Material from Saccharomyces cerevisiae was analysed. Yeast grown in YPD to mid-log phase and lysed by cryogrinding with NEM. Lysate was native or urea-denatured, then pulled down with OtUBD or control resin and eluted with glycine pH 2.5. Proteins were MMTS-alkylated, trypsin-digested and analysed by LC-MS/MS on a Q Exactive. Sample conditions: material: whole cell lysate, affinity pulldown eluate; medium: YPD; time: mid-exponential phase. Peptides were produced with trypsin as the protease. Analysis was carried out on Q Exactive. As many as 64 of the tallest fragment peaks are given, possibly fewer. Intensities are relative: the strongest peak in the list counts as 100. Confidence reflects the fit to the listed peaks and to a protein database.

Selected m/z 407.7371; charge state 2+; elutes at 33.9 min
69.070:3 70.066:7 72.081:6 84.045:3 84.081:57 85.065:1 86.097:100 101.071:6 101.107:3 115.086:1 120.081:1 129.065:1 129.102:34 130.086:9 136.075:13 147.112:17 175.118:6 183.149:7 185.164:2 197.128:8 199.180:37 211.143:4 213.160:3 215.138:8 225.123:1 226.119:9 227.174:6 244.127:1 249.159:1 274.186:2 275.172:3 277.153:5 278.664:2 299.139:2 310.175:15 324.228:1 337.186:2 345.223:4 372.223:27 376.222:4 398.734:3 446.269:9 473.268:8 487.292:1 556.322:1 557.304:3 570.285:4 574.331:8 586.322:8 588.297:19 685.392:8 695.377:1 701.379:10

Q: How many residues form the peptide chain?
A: Length: 7 residues.

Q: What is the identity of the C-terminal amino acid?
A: Lysine [K].

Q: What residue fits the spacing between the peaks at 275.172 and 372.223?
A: With a residue mass of 97.053, proline (P) matches the gap of 97.051.

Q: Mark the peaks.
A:
147.112  y1 +K
275.172  y2 +Q
372.223  y3 +P
473.268  y4 +T
588.297  y5 +D
701.379  y6 +I
227.174  b2 +II
129.102  y1-18
130.086  y1-17
570.285  y5-18
199.180  a2
398.734  parent-18^2
226.119  int(PQ)
70.066  immonium P
84.045  immonium Q-17
84.081  immonium K-17
86.097  immonium L/I
101.071  immonium Q
101.107  immonium K

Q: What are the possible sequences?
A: IIDTPQK (prob. 99%)

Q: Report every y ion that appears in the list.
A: y1, y2, y3, y4, y5 and y6.

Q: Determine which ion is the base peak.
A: The ion immonium L/I accounts for m/z 86.097: the immonium ion of leucine or isoleucine.